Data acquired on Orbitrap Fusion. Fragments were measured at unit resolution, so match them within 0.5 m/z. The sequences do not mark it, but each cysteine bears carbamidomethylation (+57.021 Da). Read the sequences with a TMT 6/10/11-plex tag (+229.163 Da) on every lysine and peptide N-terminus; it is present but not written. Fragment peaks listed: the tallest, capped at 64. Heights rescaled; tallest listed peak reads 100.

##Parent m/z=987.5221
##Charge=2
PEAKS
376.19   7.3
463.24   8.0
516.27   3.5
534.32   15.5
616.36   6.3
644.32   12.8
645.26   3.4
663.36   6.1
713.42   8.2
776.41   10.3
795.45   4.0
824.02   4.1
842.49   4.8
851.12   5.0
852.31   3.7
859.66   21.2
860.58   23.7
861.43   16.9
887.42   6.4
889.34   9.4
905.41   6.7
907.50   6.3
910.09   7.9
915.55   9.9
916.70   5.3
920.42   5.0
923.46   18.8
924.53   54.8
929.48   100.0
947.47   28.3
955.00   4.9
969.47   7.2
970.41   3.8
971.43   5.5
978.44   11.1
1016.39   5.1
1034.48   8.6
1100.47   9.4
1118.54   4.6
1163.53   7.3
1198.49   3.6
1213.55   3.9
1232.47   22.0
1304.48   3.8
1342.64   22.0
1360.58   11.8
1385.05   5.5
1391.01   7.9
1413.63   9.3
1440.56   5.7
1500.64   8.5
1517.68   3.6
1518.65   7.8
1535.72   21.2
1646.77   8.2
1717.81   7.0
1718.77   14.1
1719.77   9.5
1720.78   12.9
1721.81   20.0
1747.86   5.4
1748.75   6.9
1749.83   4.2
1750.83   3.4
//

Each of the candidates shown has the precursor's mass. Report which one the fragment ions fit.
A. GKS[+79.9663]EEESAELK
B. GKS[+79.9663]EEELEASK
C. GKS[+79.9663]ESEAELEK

B, sequence GKS[+79.9663]EEELEASK.

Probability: 99%
Annotation: 1342.64 b8-H3PO4+, 1232.47 y9-H3PO4+, 923.46 b4-NH3+, 534.32 y3+, 644.32 b2+, 978.44 prec-H2O++, 776.41 y5+, 1100.47 b6-H3PO4+, 1413.63 b9-H3PO4+, 1034.48 y7+, 1500.64 b10-H3PO4+, 713.42 b3-H3PO4+, 463.24 y2+, 1163.53 y8+, 376.19 y1+, 905.41 y6+, 887.42 y6-H2O+, 616.36 a2+, 663.36 y4+, 1440.56 b8+, 971.43 b5-H3PO4+, 1016.39 y7-H2O+, 842.49 b4-H3PO4+, 795.45 y10-H3PO4++, 1213.55 b7-H3PO4+, 1198.49 b6+, 516.27 y3-H2O+